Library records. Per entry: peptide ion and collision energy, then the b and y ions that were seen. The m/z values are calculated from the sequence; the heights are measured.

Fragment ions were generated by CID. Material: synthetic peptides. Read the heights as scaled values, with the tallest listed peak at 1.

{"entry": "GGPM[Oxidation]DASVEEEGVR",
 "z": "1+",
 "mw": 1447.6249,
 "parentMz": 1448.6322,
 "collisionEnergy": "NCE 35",
 "mz": [460.251,589.294,632.234,718.337,731.303,817.405,860.345,904.437,975.474,989.388,1090.501,1175.452,1274.521,1334.589,1391.611],
 "I": [0.074,0.148,0.005,0.017,0.003,0.023,0.003,0.037,1.000,0.007,0.033,0.027,0.005,0.065,0.002],
 "assignment": ["y4+","y5+","b7+","y6+","b8+","y7+","b9+","y8+","y9+","b10+","y10+","b12+","b13+","y12+","y13+"]}

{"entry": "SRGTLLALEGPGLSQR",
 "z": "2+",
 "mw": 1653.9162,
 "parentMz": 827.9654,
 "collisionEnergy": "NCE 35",
 "mz": [244.140,301.162,303.178,390.210,402.210,422.220,471.274,503.294,514.280,515.294,548.311,560.315,627.364,628.378,633.364,657.368,699.415,706.399,714.389,784.449,812.499,843.432,941.541,956.516,998.563,1027.553,1095.616,1140.637,1152.637,1253.721,1265.721,1352.753,1354.769,1411.790,1480.812],
 "I": [0.014,0.004,0.011,0.030,0.007,0.002,0.009,0.019,0.003,0.043,0.008,0.022,0.007,0.080,0.005,0.107,0.094,0.011,1.000,0.087,0.183,0.150,0.820,0.185,0.132,0.307,0.013,0.156,0.046,0.052,0.076,0.038,0.027,0.218,0.097],
 "assignment": ["b2+","b3+","y2+","y3+","b4+","y8++","b9++","y4+","y10++","b5+","b11++","y5+","y12++","b6+","b13++","y6+","b7+","y14++","y7+","y15++","b8+","y8+","b9+","y9+","b10+","y10+","b11+","y11+","b12+","y12+","b13+","b14+","y13+","y14+","b15+"]}

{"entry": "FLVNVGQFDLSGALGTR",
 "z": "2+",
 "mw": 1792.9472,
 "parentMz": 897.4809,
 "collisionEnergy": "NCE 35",
 "mz": [261.160,276.167,333.188,360.228,387.727,445.241,446.272,474.271,517.309,573.340,574.331,611.315,630.361,660.849,661.363,717.870,758.420,767.405,774.447,823.947,889.474,905.488,1020.515,1036.542,1133.599,1164.601,1220.631,1221.622,1277.652,1320.691,1348.690,1434.734,1461.774,1518.795,1533.802,1619.843],
 "I": [0.010,0.010,0.084,0.023,0.003,0.001,0.096,0.086,0.036,0.151,0.190,0.008,0.024,0.015,0.198,0.105,0.124,0.147,0.132,0.005,0.204,0.023,0.070,0.302,0.058,0.120,0.070,1.000,0.019,0.156,0.065,0.151,0.098,0.020,0.023,0.018],
 "assignment": ["b2+","y2+","y3+","b3+","y8++","y9++","y4+","b4+","y5+","b5+","y6+","y12++","b6+","y13++","y7+","y14++","b7+","y15++","y8+","y16++","y9+","b8+","b9+","y10+","b10+","y11+","b11+","y12+","b12+","y13+","b13+","y14+","b14+","b15+","y15+","b16+"]}

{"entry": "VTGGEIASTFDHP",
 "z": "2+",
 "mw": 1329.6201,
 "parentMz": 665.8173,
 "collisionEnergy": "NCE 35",
 "mz": [201.123,253.130,258.145,315.166,352.156,368.156,444.209,444.217,508.738,515.225,537.249,557.293,608.286,616.273,616.283,628.330,703.305,715.362,774.342,816.410,887.426,963.478,1016.468,1073.490,1078.505,1130.511,1215.564],
 "I": [0.012,0.055,0.019,0.049,0.014,0.051,0.030,0.030,0.017,0.197,0.079,0.320,1.000,0.292,0.292,0.477,0.313,0.090,0.496,0.141,0.046,0.048,0.015,0.017,0.059,0.005,0.107],
 "assignment": ["b2+","y2+","b3+","b4+","y6++","y3+","b5+","y8++","y9++","y4+","y10++","b6+","b12++","y5+","y12++","b7+","y6+","b8+","y7+","b9+","y8+","b10+","y9+","y10+","b11+","y11+","b12+"]}

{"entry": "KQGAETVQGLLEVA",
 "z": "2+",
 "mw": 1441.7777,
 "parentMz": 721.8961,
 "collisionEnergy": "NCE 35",
 "mz": [257.161,314.182,318.166,385.219,431.250,450.233,506.775,514.262,544.334,563.317,601.356,615.310,627.838,677.372,714.378,729.414,828.483,842.437,899.458,929.530,1012.542,1058.573,1125.626,1129.610,1186.631,1254.669,1314.690],
 "I": [0.014,0.008,0.034,0.035,0.056,0.004,0.043,0.125,0.011,0.086,0.052,0.079,1.000,0.849,0.167,0.045,0.023,0.203,0.037,0.026,0.321,0.016,0.264,0.004,0.011,0.159,0.004],
 "assignment": ["b2+","b3+","y3+","b4+","y4+","b9++","b10++","b5+","y5+","b11++","y6+","b6+","b12++","b13++","b7+","y7+","y8+","b8+","b9+","y9+","b10+","y10+","b11+","y11+","y12+","b12+","y13+"]}

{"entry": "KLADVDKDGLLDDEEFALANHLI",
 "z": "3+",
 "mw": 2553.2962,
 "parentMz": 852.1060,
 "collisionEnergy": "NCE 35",
 "mz": [242.186,245.186,264.163,284.166,313.223,376.227,382.245,428.250,443.237,496.288,514.282,527.319,528.290,567.325,584.832,636.317,642.346,680.409,699.859,750.372,751.446,764.380,806.914,828.902,835.425,885.468,898.515,902.436,937.955,942.489,956.986,994.497,1014.500,1027.557,1030.015,1055.573,1064.034,1087.037,1121.547,1155.566,1156.600,1157.066,1168.657,1212.108,1213.608,1271.627,1283.684,1386.654,1398.711,1499.738,1527.754,1656.796,1669.843,1784.870,1912.965],
 "I": [0.003,0.032,0.007,0.037,0.017,0.033,0.122,0.133,0.060,0.157,0.055,0.117,0.108,0.352,0.143,0.090,0.406,0.470,0.424,0.322,0.498,0.430,0.320,1.000,0.347,0.170,0.381,0.314,0.338,0.061,0.139,0.641,0.176,0.264,0.417,0.124,0.166,0.725,0.177,0.507,0.545,0.545,0.177,0.285,0.712,0.160,0.051,0.162,0.014,0.031,0.024,0.013,0.012,0.008,0.007],
 "assignment": ["b2+","y2+","b5++","y5++","b3+","y7++","y3+","b4+","b8++","y4+","y9++","b5+","b10++","y5+","b11++","y11++","b6+","y6+","b13++","y13++","y7+","b14++","y14++","b15++","y15++","b8+","y8+","b16++","b17++","b9+","y17++","b18++","y18++","y9+","b19++","b10+","y19++","b20++","y20++","b21++","y10+","y21++","b11+","b22++","y22++","y11+","b12+","y12+","b13+","y13+","b14+","b15+","y15+","y16+","y17+"]}

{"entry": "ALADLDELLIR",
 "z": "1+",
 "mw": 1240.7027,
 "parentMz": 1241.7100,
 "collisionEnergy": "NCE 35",
 "mz": [371.193,401.287,484.277,514.371,599.304,643.414,728.346,758.441,841.430,871.525,954.514,986.552,1057.589,1067.598,1170.673],
 "I": [0.003,0.010,0.012,0.210,0.019,0.886,0.046,0.041,0.073,1.000,0.051,0.067,0.057,0.010,0.011],
 "assignment": ["b4+","y3+","b5+","y4+","b6+","y5+","b7+","y6+","b8+","y7+","b9+","y8+","y9+","b10+","y10+"]}

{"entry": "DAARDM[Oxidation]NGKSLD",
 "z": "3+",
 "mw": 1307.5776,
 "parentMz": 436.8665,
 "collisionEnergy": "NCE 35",
 "mz": [134.045,187.071,207.608,247.129,258.108,260.142,265.122,317.164,334.161,338.640,390.681,395.661,414.210,424.172,448.195,462.256,488.219,519.277,526.245,529.237,531.735,561.764,588.277,597.283,633.320,676.272,780.356,790.315,847.336,895.383,975.431],
 "I": [0.028,0.143,0.013,0.003,0.018,0.001,0.004,0.018,0.004,0.034,0.018,0.025,0.026,0.009,0.015,0.018,0.006,0.048,0.140,0.020,0.013,1.000,0.241,0.013,0.047,0.009,0.004,0.002,0.003,0.007,0.001],
 "assignment": ["y1+","b2+","b4++","y2+","b3+","y5++","b5++","y6++","y3+","b6++","y7++","b7++","b4+","b8++","y8++","y4+","b9++","y5+","y9++","b5+","b10++","y10++","b11++","y11++","y6+","b6+","y7+","b7+","b8+","y8+","b9+"]}

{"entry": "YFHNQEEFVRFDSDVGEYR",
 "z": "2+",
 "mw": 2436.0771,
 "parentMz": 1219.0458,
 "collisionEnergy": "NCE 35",
 "mz": [338.182,448.198,467.225,524.246,544.238,562.241,623.315,690.299,738.342,745.357,749.349,809.878,819.342,825.374,850.379,874.400,907.892,938.429,940.401,948.385,957.426,985.937,995.451,1063.980,1087.469,1095.453,1131.990,1137.514,1194.521,1243.570,1342.639,1350.623,1489.707,1497.691,1612.718,1618.750,1699.750,1747.792,1814.777,1913.845,1970.867,1989.894],
 "I": [0.022,0.033,0.008,0.036,0.002,0.018,1.000,0.029,0.027,0.003,0.009,0.010,0.048,0.669,0.013,0.011,0.013,0.011,0.064,0.064,0.016,0.007,0.054,0.092,0.088,0.049,0.015,0.058,0.065,0.015,0.014,0.060,0.064,0.018,0.894,0.036,0.011,0.006,0.714,0.033,0.018,0.001],
 "assignment": ["y2+","b3+","y3+","y4+","y9++","b4+","y5+","b5+","y6+","y12++","b11++","y13++","b6+","y7+","b13++","y14++","b14++","y15++","y8+","b7+","b15++","b16++","y16++","y17++","y9+","b8+","b18++","y18++","b9+","y10+","y11+","b10+","y12+","b11+","b12+","y13+","b13+","y14+","b14+","b15+","b16+","y16+"]}

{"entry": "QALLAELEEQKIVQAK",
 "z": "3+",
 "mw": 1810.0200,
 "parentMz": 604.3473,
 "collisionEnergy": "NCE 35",
 "mz": [200.103,218.150,223.142,313.187,343.732,346.208,407.761,426.271,445.277,472.282,497.308,536.803,558.361,593.346,626.351,627.340,657.867,683.882,686.456,693.385,739.435,749.927,797.446,806.469,814.515,832.965,868.477,943.557,997.520,1072.600,1125.579],
 "I": [0.010,0.007,0.001,0.018,0.015,0.015,0.063,0.009,0.041,0.077,0.004,0.093,0.061,0.368,0.003,0.005,0.485,0.008,0.011,1.000,0.005,0.312,0.006,0.333,0.007,0.021,0.006,0.007,0.001,0.004,0.003],
 "assignment": ["b2+","y2+","y4++","b3+","y6++","y3+","y7++","b4+","y4+","y8++","b5+","y9++","y5+","y10++","b6+","b11++","y11++","b12++","y6+","y12++","b7+","y13++","b14++","y14++","y7+","b15++","b8+","y8+","b9+","y9+","b10+"]}

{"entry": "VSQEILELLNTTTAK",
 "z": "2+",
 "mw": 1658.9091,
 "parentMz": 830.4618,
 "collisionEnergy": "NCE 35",
 "mz": [315.166,319.198,420.245,431.256,444.209,521.293,552.319,557.293,608.861,635.336,670.377,673.382,737.412,748.420,780.928,799.420,861.504,912.504,990.547,1025.588,1103.631,1139.631,1216.715,1240.678,1341.726,1345.757,1442.774,1473.816,1513.811,1560.848],
 "I": [0.006,0.149,0.175,0.003,0.058,0.185,0.002,0.157,0.003,1.000,0.170,0.001,0.059,0.581,0.007,0.260,0.366,0.422,0.486,0.704,0.498,0.103,0.099,0.181,0.057,0.041,0.012,0.002,0.019,0.003],
 "assignment": ["b3+","y3+","y4+","y8++","b4+","y5+","y10++","b5+","y11++","y6+","b6+","y12++","y13++","y7+","y14++","b7+","y8+","b8+","y9+","b9+","y10+","b10+","y11+","b11+","b12+","y12+","b13+","y13+","b14+","y14+"]}

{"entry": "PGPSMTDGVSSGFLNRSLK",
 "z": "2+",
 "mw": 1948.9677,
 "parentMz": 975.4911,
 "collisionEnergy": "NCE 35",
 "mz": [339.166,347.229,470.207,503.330,511.293,571.254,604.343,617.373,686.281,690.367,730.457,802.380,806.412,842.371,845.896,877.525,898.454,902.438,926.965,929.403,934.547,1016.435,1021.579,1108.611,1207.679,1220.525,1264.701,1333.609,1379.728,1447.652,1480.775,1603.753,1611.816,1690.785,1698.848,1803.869,1852.922],
 "I": [0.036,0.020,0.051,0.035,0.027,0.081,0.031,0.063,0.537,0.011,0.122,0.228,0.068,0.065,0.090,0.040,0.547,0.234,0.219,0.055,0.194,0.015,0.125,0.357,0.064,0.074,1.000,0.030,0.150,0.028,0.115,0.017,0.068,0.019,0.016,0.024,0.013],
 "assignment": ["b4+","y3+","b5+","y4+","y9++","b6+","y11++","y5+","b7+","y13++","y6+","b16++","y15++","b9+","b17++","y7+","y17++","b18++","y18++","b10+","y8+","b11+","y9+","y10+","y11+","b13+","y12+","b14+","y13+","b15+","y14+","b16+","y15+","b17+","y16+","b18+","y18+"]}